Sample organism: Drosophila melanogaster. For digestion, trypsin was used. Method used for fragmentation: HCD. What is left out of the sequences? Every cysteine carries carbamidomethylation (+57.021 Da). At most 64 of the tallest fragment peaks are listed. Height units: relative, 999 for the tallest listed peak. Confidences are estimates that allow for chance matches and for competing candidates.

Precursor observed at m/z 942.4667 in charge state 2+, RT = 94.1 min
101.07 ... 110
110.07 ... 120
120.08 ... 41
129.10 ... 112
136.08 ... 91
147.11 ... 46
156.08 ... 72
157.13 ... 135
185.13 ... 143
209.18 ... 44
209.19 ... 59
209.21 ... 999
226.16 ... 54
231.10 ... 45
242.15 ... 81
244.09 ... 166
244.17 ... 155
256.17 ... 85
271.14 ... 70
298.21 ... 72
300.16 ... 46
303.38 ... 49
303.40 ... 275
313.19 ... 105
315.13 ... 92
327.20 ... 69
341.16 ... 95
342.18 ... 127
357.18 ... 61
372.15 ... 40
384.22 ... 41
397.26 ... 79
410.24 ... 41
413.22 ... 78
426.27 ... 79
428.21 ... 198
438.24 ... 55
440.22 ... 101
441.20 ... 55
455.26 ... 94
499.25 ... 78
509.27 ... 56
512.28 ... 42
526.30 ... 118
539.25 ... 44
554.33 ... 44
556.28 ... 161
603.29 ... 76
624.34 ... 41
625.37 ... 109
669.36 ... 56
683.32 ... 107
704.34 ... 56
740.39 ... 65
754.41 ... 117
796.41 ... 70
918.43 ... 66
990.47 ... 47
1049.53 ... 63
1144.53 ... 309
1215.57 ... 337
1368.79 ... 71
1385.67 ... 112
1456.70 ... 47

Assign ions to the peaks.
y1	156.08
y3	341.16
y4	440.22
y5	603.29
y6	704.34
y8	918.43
y10	1144.53
y11	1215.57
y13	1385.67
y14	1456.70
b2	185.13
b3	313.19
b4	428.21
b5	499.25
b6	556.28
b7	669.36
b8	740.39
b6-NH3	539.25
a2	157.13
internal-AGI	242.15
internal-DAG	244.09
internal-QDA	315.13
internal-IQD	357.18
internal-QDAG	372.15
internal-PEDV	441.20
immonium Q	101.07
immonium H	110.07
immonium Y	136.08

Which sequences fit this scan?
AIQDAGIAPEDVTYVNAH, 99%

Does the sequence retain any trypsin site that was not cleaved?
No site was missed.

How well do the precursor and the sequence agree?
Since the calculated m/z is 942.4603, the error works out to +6.8 ppm.